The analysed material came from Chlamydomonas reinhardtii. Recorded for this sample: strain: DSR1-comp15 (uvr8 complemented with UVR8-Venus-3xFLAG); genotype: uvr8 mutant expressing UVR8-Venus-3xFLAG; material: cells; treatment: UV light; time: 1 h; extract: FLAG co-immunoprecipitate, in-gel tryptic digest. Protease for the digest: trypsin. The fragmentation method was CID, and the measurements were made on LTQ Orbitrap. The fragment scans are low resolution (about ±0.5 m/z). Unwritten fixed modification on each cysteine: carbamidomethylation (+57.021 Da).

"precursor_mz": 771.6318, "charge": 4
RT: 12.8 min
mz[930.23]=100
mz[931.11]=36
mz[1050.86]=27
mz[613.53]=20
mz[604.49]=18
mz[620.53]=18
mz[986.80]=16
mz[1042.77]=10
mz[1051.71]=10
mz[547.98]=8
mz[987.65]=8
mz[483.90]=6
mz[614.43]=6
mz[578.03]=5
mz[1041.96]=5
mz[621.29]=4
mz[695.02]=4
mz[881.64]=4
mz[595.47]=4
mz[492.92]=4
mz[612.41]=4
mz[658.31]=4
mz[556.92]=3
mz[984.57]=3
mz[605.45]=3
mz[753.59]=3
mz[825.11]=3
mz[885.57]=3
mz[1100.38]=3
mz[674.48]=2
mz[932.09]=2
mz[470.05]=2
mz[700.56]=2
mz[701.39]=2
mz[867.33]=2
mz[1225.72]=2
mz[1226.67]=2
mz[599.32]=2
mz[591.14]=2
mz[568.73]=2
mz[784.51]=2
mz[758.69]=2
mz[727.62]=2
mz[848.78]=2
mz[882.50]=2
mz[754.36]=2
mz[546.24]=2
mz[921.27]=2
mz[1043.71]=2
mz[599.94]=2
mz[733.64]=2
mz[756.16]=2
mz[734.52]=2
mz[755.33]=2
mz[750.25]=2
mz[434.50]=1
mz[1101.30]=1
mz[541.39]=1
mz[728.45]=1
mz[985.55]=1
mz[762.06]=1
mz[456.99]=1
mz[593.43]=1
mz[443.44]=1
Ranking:
1. GRGAAGAAN(deam)GTVQLPPYAHTTAAM(ox)QPSQQSK [85%]
Mods: deamidation on N9 and oxidation on M24
Formula: C129H207N41O45S
Calculated mass: 3082.4890 Da
Error: +2.9 ppm
Observed mass: 3082.498 Da
Residues whose order the peaks leave open: G1-A8, N9-V12, P16-Q25, P26-K31
Peak annotations:
* 930.23 = y17++
* 1050.86 = y19++
* 613.53 = b14++
* 604.49 = b14-H2O++
* 620.53 = y17+++
* 986.80 = y18++
* 881.64 = y16++
* 492.92 = b12++
* 612.41 = b8
* 556.92 = b13++
* 984.57 = b12
* 674.48 = y6
* 867.33 = b11-H2O
* 1225.72 = b14
* 985.55 = b12 isotope